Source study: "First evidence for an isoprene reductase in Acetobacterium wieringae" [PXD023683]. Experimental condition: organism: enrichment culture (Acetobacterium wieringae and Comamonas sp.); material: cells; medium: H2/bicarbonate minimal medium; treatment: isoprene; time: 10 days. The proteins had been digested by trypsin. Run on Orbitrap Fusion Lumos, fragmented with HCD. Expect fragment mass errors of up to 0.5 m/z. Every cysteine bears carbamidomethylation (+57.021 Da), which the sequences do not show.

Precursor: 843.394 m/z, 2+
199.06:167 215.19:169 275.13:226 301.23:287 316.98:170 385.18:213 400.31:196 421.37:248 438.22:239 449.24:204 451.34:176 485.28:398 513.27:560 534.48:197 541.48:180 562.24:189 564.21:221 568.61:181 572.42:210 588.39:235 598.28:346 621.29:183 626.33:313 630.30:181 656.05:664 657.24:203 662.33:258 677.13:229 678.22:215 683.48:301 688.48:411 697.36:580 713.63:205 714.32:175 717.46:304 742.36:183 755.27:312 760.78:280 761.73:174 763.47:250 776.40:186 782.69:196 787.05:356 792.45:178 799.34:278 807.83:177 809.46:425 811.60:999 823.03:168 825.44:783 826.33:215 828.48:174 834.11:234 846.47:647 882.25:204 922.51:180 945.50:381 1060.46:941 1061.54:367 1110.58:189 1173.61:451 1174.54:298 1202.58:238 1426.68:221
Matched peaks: y3 at 275.13, y7 at 588.39, y8 at 717.46, y9 at 846.47, y10 at 945.50, y11 at 1060.46, y12 at 1173.61, y13²⁺ at 656.05, y15²⁺ at 787.05, b4 at 513.27, b5 at 626.33, y5-NH3 at 400.31, a4 or b8²⁺ at 485.28, y11 M+1 at 1061.54, y12 M+1 at 1174.54
Hits:
1. LDM(ox)HLDVEEGNAAGAK (prob. 0.99)
Formula: C69H112N20O27S | Calculated mass: 1684.7726 Da | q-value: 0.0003 | Precursor neutral mass: 1684.773 Da